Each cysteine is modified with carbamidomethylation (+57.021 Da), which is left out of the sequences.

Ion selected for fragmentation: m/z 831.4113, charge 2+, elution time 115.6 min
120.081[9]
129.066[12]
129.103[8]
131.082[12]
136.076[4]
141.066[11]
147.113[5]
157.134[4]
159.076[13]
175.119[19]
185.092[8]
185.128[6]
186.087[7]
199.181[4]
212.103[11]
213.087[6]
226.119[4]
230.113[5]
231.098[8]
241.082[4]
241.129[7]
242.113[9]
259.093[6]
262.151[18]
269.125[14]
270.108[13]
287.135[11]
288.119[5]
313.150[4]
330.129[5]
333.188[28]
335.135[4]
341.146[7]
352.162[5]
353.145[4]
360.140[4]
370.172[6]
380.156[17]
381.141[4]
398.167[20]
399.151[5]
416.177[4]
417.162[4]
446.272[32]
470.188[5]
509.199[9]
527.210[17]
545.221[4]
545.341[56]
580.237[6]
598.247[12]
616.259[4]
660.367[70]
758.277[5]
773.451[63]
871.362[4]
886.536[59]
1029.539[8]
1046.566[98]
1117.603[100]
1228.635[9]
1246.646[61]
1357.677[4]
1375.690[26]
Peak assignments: 175.119 = y1 +R | 262.151 = y2 +S | 333.188 = y3 +A | 446.272 = y4 +L | 545.341 = y5 +V | 660.367 = y6 +D | 773.451 = y7 +I | 886.536 = y8 +L | 1046.566 = y9 +C | 1117.603 = y10 +A | 1246.646 = y11 +E | 1375.690 = y12 +E | 129.066 = b2 +GA | 186.087 = b3 +G | 287.135 = b4 +T | 416.177 = b5 +E | 545.221 = b6 +E | 616.259 = b7 +A | 1029.539 = y9-17 | 1228.635 = y11-18 | 1357.677 = y12-18 | 269.125 = b4-18 | 398.167 = b5-18 | 527.210 = b6-18 | 598.247 = b7-18 | 758.277 = b8-18 | 871.362 = b9-18 | 131.082 = int(GT-28) | 141.066 = int(GT-18) | 157.134 = int(LA-28) | 159.076 = int(GT) | 185.128 = int(LA) | 212.103 = int(AGT-18) | 213.087 = int(TE-18) | 230.113 = int(AGT) | 231.098 = int(TE) | 241.082 = int(EE-18) | 259.093 = int(EE) | 270.108 = int(GTE-18) | 288.119 = int(GTE) | 330.129 = int(EEA) | 360.140 = int(TEE) | 417.162 = int(GTEE)
Suggested sequence: GAGTEEACLIDVLASR 99%
Monoisotopic mass: 1660.8090 Da
Precursor error: -0.6 ppm
Share of listed intensity explained: 87%
Bond coverage: 14 of 15
Protein: Annexin (anxa4, A0A8C4E9A3)
Residues: 110-125
Species: Dicentrarchus labrax
Neutral mass: 1660.808 Da
Stretches of unproven order: G1-A2

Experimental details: Organism(s): Dicentrarchus labrax. Recorded for this sample: material: liver; time: 85 days of feeding. The protease here was trypsin. Data were collected on Q Exactive.